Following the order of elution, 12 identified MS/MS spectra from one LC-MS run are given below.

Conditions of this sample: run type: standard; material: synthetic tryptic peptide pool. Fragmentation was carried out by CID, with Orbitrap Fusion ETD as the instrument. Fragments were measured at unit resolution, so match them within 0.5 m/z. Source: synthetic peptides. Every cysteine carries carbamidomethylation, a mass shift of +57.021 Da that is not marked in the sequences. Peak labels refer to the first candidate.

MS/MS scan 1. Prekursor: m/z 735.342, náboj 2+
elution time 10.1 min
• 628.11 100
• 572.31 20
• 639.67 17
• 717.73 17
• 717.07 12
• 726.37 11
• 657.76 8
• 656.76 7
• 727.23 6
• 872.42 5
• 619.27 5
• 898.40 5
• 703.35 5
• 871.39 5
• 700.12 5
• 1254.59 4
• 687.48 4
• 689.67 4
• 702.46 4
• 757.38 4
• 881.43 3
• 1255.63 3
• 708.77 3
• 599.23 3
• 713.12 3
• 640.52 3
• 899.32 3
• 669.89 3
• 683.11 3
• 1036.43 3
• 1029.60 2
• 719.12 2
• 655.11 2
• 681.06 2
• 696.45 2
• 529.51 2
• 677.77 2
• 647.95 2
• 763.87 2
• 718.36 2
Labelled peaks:
mz,ion
572.31,y5
757.38,y7 +GQ
871.39,y8 +N
1029.60,y10 +SA
1254.59,y12 +PQ
628.11,y12++
599.23,b6
898.40,b9 +NGQ
881.43,b9-NH3
726.37,prec-H2O++
899.32,b9 M+1
1255.63,y12 M+1
Best match: SQPQSANGQPQDGR - 0.90
Chemical formula: C57H92N22O24; Intensity explained: 55%; Backbone bonds with an ion: 5 of 13

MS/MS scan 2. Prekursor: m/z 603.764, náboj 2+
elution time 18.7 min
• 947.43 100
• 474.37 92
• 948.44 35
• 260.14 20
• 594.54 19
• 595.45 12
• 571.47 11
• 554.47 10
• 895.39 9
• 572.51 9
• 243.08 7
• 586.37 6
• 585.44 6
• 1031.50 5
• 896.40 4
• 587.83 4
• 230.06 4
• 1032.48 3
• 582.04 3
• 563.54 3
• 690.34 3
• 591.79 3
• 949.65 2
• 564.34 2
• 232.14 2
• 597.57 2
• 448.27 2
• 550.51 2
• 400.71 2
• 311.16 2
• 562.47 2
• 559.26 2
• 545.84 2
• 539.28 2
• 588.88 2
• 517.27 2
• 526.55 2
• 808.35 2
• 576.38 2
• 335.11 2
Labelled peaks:
mz,ion
335.11,y2 +CR
448.27,y3 +L
690.34,y5 +NQ
947.43,y7 +PC
474.37,y7++
554.47,y8++ +C
260.14,b2 +VC
517.27,b4 +PC
243.08,b2-NH3
232.14,a2
594.54,prec-H2O++
948.44,y7 M+1
Best match: VCPCNQLCR - 0.99
Chemical formula: C46H79N17O15S3; Intensity explained: 73%; Backbone bonds with an ion: 5 of 8

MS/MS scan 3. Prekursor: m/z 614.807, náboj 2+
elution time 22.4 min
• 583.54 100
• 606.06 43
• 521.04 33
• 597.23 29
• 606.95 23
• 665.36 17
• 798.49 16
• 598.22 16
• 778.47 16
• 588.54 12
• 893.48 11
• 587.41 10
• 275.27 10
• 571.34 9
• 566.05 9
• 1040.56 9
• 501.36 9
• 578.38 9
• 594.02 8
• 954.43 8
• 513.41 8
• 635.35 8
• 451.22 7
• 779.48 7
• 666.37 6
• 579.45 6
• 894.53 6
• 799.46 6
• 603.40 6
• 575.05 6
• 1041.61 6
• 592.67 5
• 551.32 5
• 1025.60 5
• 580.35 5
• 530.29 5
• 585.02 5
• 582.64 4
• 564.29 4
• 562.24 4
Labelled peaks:
mz,ion
275.27,y2 +KK
578.38,y5 +TSD
665.36,y6 +S
778.47,y7 +L
893.48,y8 +D
1040.56,y9 +F
521.04,y9++
571.34,y10++ +T
451.22,b4
564.29,b5 +L
954.43,b9
606.06,prec-H2O++
666.37,y6 M+1
779.48,y7 M+1
894.53,y8 M+1
1041.61,y9 M+1
Best match: STFDLSTSDKK - 0.99
Chemical formula: C52H85N13O21; Intensity explained: 39%; Backbone bonds with an ion: 7 of 10

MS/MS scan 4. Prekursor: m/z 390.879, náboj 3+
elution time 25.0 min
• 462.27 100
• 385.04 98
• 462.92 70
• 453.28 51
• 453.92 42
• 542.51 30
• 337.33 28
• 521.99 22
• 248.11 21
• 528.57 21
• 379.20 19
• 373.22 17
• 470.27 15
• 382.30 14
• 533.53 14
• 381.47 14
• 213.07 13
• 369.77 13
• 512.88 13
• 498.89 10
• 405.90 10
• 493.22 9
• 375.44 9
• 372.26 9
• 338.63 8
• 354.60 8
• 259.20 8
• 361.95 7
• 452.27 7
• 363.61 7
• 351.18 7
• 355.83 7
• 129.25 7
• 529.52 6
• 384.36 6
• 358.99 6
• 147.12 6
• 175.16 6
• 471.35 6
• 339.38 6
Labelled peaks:
mz,ion
147.12,y1 +K
470.27,y3 +WH
405.90,y6++ +RAL
462.27,y7++ +L
542.51,y8++ +C
248.11,b2 +SC
259.20,b4++ +LR
351.18,b6++ +AL
512.88,b8++ +WH
452.27,y3-H2O
385.04,prec-H2O+++
471.35,y3 M+1
Best match: SCLRALWHK - 0.99
Chemical formula: C52H83N17O12S; Intensity explained: 42%; Backbone bonds with an ion: 6 of 8

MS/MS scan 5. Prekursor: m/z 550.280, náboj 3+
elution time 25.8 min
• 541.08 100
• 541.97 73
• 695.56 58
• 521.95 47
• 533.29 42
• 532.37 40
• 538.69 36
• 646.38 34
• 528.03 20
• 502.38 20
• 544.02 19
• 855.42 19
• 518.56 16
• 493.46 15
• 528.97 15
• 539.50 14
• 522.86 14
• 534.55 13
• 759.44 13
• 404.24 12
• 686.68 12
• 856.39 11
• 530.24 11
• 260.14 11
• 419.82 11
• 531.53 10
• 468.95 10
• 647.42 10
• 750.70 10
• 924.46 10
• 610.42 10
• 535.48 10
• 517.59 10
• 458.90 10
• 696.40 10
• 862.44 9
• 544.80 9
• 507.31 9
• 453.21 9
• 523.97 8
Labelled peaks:
mz,ion
404.24,y3 +QTR
533.29,y4 +E
646.38,y5 +L
862.44,y7 +SE
531.53,y9++ +AQ
695.56,y12++ +LKS
759.44,y13++ +Q
260.14,b2 +MQ
502.38,b9++
493.46,b9-H2O++
647.42,y5 M+1
Best match: MQLKSAQSELEQTR - 0.99
Chemical formula: C67H117N21O25S; Intensity explained: 29%; Backbone bonds with an ion: 7 of 13

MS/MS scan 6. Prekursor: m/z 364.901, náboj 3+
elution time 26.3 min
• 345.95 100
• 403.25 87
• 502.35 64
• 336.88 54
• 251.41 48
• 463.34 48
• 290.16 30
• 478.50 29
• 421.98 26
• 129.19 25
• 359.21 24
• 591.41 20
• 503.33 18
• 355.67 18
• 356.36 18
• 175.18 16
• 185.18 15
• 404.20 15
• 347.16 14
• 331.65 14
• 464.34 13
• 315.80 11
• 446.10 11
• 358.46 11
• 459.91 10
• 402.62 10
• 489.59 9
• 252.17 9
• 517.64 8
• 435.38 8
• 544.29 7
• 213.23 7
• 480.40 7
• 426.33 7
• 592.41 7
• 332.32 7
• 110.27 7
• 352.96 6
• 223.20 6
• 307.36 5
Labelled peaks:
mz,ion
175.18,y1 +R
290.16,y2 +D
403.25,y3 +I
502.35,y4 +V
315.80,y5++ +K
421.98,y7++ +LV
478.50,y8++ +L
463.34,b4
591.41,b5 +K
345.95,b6++ +V
402.62,b7++ +I
459.91,b8++ +D
336.88,b6-H2O++
359.21,prec-H2O+++
404.20,y3 M+1
464.34,b4 M+1
503.33,y4 M+1
592.41,b5 M+1
Best match: HLLVKVIDR - 0.99
Chemical formula: C50H89N15O12; Intensity explained: 69%; Backbone bonds with an ion: 7 of 8

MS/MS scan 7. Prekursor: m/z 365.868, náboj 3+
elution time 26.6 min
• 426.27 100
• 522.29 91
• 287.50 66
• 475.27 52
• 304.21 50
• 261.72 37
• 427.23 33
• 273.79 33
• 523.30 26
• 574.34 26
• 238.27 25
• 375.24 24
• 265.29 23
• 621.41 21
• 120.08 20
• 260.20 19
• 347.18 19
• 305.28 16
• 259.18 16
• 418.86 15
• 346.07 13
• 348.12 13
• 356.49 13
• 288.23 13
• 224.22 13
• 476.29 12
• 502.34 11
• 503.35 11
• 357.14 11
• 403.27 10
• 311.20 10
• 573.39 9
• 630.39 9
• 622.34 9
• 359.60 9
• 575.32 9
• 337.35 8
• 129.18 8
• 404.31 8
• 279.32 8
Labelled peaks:
mz,ion
260.20,y2 +LK
375.24,y3 +D
522.29,y4 +F
261.72,y4++
621.41,y5 +V
311.20,y5++
347.18,b3 +KM(ox)A
238.27,b4++ +Q
574.34,b5 +V
287.50,b5++
418.86,b7++ +FD
475.27,b4 or b8++
120.08,Imm-F
523.30,y4 M+1
575.32,b5 M+1
622.34,y5 M+1
Best match: KM(ox)AQVFDLK - 0.99
Chemical formula: C49H82N12O14S; Intensity explained: 51%; Backbone bonds with an ion: 5 of 8

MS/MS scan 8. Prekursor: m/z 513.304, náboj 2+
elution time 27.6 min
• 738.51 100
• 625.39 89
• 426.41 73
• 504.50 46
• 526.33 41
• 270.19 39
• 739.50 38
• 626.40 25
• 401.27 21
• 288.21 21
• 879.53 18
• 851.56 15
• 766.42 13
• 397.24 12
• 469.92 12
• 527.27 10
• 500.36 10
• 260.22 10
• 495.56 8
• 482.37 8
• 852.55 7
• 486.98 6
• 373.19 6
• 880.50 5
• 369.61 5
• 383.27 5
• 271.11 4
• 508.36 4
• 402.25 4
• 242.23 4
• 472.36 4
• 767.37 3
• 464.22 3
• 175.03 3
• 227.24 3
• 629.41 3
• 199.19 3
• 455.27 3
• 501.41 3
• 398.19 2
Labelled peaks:
mz,ion
397.24,y3 +HLK
526.33,y4 +E
625.39,y5 +V
738.51,y6 +L
851.56,y7 +I
426.41,y7++
469.92,y8++ +S
175.03,b2 +SS
288.21,b3 +I
401.27,b4 +L
500.36,b5 +V
629.41,b6 +E
766.42,b7 +H
879.53,b8 +L
242.23,y2-H2O
508.36,y4-H2O
270.19,b3-H2O
383.27,b4-H2O
482.37,b5-H2O
373.19,a4
472.36,a5
260.22,y2 or a3
504.50,prec-H2O++
398.19,y3 M+1
402.25,b4 M+1
501.41,b5 M+1
527.27,y4 M+1
626.40,y5 M+1
739.50,y6 M+1
767.37,b7 M+1
852.55,y7 M+1
880.50,b8 M+1
Best match: SSILVEHLK - 0.99
Chemical formula: C46H80N12O14; Intensity explained: 95%; Backbone bonds with an ion: 8 of 8

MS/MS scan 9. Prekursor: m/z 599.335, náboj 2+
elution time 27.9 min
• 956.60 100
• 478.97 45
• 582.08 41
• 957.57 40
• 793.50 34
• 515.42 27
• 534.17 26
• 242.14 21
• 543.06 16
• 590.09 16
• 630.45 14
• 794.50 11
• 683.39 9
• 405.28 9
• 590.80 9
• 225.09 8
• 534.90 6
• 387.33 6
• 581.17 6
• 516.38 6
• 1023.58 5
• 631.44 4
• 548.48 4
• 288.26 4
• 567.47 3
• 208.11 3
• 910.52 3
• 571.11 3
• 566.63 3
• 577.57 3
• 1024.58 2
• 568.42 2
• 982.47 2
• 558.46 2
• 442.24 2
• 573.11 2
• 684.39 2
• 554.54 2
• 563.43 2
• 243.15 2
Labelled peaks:
mz,ion
288.26,y2 +LR
515.42,y4 +KV
630.45,y5 +D
793.50,y6 +Y
956.60,y7 +Y
478.97,y7++
543.06,y8++ +Q
242.14,b2 +LQ
405.28,b3 +Y
683.39,b5 +YD
910.52,b7 +KV
1023.58,b8 +L
225.09,b2-NH3
590.09,prec-H2O++
516.38,y4 M+1
631.44,y5 M+1
684.39,b5 M+1
794.50,y6 M+1
957.57,y7 M+1
1024.58,b8 M+1
Best match: LQYYDKVLR - 0.99
Chemical formula: C56H88N14O15; Intensity explained: 74%; Backbone bonds with an ion: 7 of 8

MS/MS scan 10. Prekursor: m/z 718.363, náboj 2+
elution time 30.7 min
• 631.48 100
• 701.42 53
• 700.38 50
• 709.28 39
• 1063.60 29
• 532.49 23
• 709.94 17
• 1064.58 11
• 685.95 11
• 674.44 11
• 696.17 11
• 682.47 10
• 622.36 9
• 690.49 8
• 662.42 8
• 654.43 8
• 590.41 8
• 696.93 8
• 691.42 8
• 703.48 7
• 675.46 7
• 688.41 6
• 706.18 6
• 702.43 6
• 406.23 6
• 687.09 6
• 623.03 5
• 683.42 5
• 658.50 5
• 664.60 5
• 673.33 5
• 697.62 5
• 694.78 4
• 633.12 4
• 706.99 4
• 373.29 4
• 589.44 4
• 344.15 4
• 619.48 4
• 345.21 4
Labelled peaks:
mz,ion
406.23,y4
1063.60,y10
532.49,y10++
631.48,y12++ +PT
373.29,b4
673.33,y7-H2O
674.44,y7-NH3
622.36,y12-H2O++
709.28,prec-H2O++
1064.58,y10 M+1
Best match: SSPTPQFSVVGSSR - 0.90
Chemical formula: C61H98N18O22; Intensity explained: 45%; Backbone bonds with an ion: 3 of 13

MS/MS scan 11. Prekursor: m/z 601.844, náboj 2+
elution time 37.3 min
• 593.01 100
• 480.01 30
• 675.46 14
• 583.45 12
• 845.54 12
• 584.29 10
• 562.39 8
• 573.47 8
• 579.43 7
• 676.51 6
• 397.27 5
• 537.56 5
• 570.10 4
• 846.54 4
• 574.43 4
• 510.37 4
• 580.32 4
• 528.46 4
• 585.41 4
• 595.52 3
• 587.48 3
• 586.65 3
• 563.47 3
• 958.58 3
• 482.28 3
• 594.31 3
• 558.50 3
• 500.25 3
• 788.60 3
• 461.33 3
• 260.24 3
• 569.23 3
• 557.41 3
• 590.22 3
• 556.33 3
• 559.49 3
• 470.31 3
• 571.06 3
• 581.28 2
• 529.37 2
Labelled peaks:
mz,ion
461.33,y3 +WKK
562.39,y4 +T
675.46,y5 +L
788.60,y6 +I
845.54,y7 +G
958.58,y8 +I
480.01,y8++
397.27,b4-H2O
510.37,b5-H2O
593.01,prec-H2O++
563.47,y4 M+1
676.51,y5 M+1
846.54,y7 M+1
Best match: EDIGILTWKK - 0.99
Chemical formula: C56H91N13O16; Intensity explained: 65%; Backbone bonds with an ion: 6 of 9

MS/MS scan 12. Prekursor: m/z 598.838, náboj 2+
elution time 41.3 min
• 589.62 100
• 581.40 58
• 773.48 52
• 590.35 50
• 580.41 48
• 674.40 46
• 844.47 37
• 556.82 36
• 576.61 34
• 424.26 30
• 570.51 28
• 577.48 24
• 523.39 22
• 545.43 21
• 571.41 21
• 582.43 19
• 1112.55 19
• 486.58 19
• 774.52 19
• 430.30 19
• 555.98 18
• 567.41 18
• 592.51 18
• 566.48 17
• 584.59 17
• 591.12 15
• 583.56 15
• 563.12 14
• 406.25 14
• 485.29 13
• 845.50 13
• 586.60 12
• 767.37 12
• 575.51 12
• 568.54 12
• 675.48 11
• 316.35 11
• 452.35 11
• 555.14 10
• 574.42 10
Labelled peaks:
mz,ion
430.30,y4
545.43,y5 +D
674.40,y6 +E
773.48,y7 +V
844.47,y8 +A
424.26,b4
523.39,b5 +V
767.37,b7 +ED
406.25,b4-H2O
589.62,prec-H2O++
675.48,y6 M+1
774.52,y7 M+1
845.50,y8 M+1
Best match: (pyro)-QLKAVEDAIAR - 0.99
Chemical formula: C52H89N15O17; Intensity explained: 41%; Backbone bonds with an ion: 5 of 10